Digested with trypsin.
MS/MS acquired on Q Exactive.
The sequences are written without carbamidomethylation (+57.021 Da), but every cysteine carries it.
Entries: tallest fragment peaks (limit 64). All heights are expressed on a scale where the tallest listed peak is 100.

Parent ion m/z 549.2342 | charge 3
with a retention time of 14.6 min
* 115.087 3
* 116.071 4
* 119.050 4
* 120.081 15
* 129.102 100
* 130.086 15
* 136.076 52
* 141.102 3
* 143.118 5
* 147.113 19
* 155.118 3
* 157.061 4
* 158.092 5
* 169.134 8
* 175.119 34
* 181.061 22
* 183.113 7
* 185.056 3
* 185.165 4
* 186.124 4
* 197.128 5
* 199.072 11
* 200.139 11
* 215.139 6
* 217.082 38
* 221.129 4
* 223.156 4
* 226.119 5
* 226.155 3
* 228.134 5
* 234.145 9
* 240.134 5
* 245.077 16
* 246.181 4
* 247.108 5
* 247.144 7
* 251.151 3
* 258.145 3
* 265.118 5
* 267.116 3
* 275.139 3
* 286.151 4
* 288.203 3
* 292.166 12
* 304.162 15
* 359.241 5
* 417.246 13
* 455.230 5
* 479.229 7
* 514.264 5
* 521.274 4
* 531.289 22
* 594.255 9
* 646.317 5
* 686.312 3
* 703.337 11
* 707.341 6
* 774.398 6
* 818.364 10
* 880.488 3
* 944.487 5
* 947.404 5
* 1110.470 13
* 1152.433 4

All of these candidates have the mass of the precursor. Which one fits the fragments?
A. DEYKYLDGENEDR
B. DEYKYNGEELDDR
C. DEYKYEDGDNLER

Chosen: C (DEYKYEDGDNLER). Count of matched b and y ions: 5 for A, 4 for B and 10 for C.

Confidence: 0.99
Peak assignments: 136.076: Imm-Y; 158.092: y1-NH3; 175.119: y1; 217.082: a2; 245.077: b2; 286.151: y2-H2O; 304.162: y2; 417.246: y3; 455.230: internal-YKY; 514.264: y4-NH3; 531.289: y4; 646.317: y5; 686.312: y6-NH3; 703.337: y6; 818.364: y7; 947.404: y8; 1110.470: y9